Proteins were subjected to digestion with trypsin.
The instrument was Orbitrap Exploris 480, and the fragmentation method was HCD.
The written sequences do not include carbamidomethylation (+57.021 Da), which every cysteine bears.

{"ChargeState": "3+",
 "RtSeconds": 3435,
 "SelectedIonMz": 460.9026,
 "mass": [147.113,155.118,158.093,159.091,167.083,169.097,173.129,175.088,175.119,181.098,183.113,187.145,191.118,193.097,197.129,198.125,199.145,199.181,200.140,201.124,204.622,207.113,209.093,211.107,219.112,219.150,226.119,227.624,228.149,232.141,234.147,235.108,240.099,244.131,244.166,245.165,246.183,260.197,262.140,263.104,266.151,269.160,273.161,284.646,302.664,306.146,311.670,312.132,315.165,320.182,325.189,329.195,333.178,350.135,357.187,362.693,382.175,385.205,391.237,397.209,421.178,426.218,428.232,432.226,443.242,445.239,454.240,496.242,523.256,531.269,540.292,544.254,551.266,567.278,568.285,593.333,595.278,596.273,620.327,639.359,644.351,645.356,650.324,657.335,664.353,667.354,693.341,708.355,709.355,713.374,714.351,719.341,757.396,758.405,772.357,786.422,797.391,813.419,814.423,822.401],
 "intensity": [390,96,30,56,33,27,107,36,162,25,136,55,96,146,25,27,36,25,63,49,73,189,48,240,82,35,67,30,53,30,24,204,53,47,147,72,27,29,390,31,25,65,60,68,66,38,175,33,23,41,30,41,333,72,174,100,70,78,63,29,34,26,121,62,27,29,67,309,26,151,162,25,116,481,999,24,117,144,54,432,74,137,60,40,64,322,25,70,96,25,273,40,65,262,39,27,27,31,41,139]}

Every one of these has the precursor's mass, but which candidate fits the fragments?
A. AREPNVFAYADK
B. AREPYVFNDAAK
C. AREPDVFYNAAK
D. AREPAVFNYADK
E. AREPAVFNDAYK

A, AREPNVFAYADK. Matched ions (b and y): 15 for A, 6 for B, 6 for C, 8 for D and 6 for E.

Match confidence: 99%
Labelled peaks:
* 147.113 = y(1)
* 262.140 = y(2)
* 333.178 = y(3)
* 496.242 = y(4)
* 567.278 = y(5)
* 714.351 = y(6)
* 813.419 = y(7)
* 228.149 = b(2)
* 357.187 = b(3)
* 454.240 = b(4)
* 227.624 = b(4)++
* 568.285 = b(5)
* 284.646 = b(5)++
* 667.354 = b(6)
* 814.423 = b(7)
* 244.131 = y(2)-H2O
* 315.165 = y(3)-H2O
* 219.112 = b(4)-NH3++
* 650.324 = b(6)-NH3
* 797.391 = b(7)-NH3
* 329.195 = a(3)
* 540.292 = a(5)
* 639.359 = a(6)
* 786.422 = a(7)
* 207.113 = internal AY-CO
* 235.108 = internal AY
* 306.146 = internal AYA
* 350.135 = internal YAD
* 382.175 = internal FAY
* 432.226 = internal NVFA